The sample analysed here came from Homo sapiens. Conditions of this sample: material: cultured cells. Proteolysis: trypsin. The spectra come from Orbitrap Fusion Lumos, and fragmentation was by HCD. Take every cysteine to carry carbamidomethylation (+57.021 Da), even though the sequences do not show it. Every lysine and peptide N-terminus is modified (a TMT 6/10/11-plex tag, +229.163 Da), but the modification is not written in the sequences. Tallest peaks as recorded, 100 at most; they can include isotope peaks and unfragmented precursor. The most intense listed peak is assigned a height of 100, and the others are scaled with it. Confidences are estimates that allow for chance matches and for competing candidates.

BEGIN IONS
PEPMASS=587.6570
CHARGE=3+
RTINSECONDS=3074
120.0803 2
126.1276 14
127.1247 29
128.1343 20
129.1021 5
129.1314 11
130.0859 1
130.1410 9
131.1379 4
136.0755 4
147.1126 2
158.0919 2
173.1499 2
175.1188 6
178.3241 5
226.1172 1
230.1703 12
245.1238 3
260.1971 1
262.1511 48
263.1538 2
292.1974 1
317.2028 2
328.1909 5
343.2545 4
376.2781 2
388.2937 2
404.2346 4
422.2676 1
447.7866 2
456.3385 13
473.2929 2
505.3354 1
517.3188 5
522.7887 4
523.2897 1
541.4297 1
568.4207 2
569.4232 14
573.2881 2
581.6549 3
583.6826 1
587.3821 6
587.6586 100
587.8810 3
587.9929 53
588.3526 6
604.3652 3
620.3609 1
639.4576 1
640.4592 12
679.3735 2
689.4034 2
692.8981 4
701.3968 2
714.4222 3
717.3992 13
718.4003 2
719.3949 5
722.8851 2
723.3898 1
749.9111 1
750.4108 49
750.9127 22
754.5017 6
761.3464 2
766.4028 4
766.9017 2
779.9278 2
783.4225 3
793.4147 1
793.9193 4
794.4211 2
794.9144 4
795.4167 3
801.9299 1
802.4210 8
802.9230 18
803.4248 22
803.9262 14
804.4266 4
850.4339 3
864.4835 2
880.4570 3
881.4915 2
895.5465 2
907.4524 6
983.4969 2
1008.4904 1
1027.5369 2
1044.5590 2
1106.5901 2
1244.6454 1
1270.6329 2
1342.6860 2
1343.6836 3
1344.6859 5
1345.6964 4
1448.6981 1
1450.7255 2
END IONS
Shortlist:
1) SSLAEYFKDSR (prob. 0.99)
PTMs: only the fixed ones; Molecular formula: C73[13C]8H127N17[15N]2O24; Calculated mass: 1759.9510 Da; Cleavages seen: 9 of 10; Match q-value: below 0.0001; Species: Homo sapiens; Observed mass: 1759.949 Da; Residues whose order the peaks leave open: A4-E5
Peak assignments: 120.0803 imm. F, 126.1276 reporter, 127.1247 reporter, 128.1343 reporter, 129.1314 reporter, 130.1410 reporter, 131.1379 reporter, 136.0755 imm. Y, 158.0919 y1-17, 175.1188 y1, 230.1703 tag ion, 245.1238 y2-17, 262.1511 y2, 263.1538 y2 13C, 317.2028 b1, 404.2346 b2, 473.2929 internal KD, 505.3354 internal FK, 517.3188 b3, 522.7887 y6^2+, 523.2897 y6^2+ 13C, 581.6549 parent-18^3+, 587.6586 parent^3+, 587.9929 parent^3+ 13C, 620.3609 internal FKD, 679.3735 y9^2+, 689.4034 a5, 692.8981 b8^2+, 717.3992 b5, 718.4003 b5 13C, 722.8851 y10^2+, 723.3898 y10^2+ 13C, 750.4108 b9^2+, 750.9127 b9^2+ 13C, 783.4225 internal YFKD, 793.9193 b10^2+, 794.4211 b10^2+ 13C, 864.4835 y5-17, 880.4570 b6, 1027.5369 b7, 1044.5590 y6, 1244.6454 y8